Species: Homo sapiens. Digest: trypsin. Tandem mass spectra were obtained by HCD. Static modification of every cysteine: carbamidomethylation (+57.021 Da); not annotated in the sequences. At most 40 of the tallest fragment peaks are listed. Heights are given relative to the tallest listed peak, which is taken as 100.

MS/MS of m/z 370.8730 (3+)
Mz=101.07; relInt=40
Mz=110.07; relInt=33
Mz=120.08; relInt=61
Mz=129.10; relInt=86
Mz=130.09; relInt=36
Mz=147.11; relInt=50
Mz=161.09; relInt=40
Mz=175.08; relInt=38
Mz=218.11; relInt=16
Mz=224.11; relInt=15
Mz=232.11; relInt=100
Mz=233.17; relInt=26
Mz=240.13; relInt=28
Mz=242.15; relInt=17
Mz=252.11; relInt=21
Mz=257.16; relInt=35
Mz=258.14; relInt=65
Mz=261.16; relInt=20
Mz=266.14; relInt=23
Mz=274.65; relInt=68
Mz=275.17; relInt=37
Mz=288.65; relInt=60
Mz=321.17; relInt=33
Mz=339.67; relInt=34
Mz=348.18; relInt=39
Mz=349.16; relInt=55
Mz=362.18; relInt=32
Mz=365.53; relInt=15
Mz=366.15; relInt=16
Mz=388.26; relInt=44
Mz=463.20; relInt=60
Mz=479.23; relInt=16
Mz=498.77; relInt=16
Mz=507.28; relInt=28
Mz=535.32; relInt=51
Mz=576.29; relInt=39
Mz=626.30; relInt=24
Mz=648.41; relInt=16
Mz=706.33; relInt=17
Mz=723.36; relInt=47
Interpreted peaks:
147.11 → y1 +K
275.17 → y2 +Q
388.26 → y3 +I
535.32 → y4 +F
648.41 → y5 +L
507.28 → y9++
349.16 → b4
175.08 → b4++
463.20 → b5 +N
232.11 → b5++
576.29 → b6 +L
288.65 → b6++
723.36 → b7 +F
362.18 → b7++
129.10 → y1-H2O
130.09 → y1-NH3
257.16 → y2-H2O
258.14 → y2-NH3
498.77 → y9-NH3++
706.33 → b7-NH3
321.17 → a4
224.11 → int HN-CO
233.17 → int LF-CO
242.15 → int IQ
252.11 → int HN
261.16 → int LF
366.15 → int GGHN
101.07 → Q immonium
110.07 → H immonium
120.08 → F immonium
Peptide candidates:
#1 PGGHNLFIQK, 99%
Formula: C51H79N15O13
Calculated mass: 1109.5982 Da
Precursor mass error: -0.9 ppm
Matched intensity: 80%
Protein: Guanylate-binding protein 5 (GBP5, Q96PP8)
Protein positions: 428-437
Species: Homo sapiens
Residues the ladder does not order: G2-H4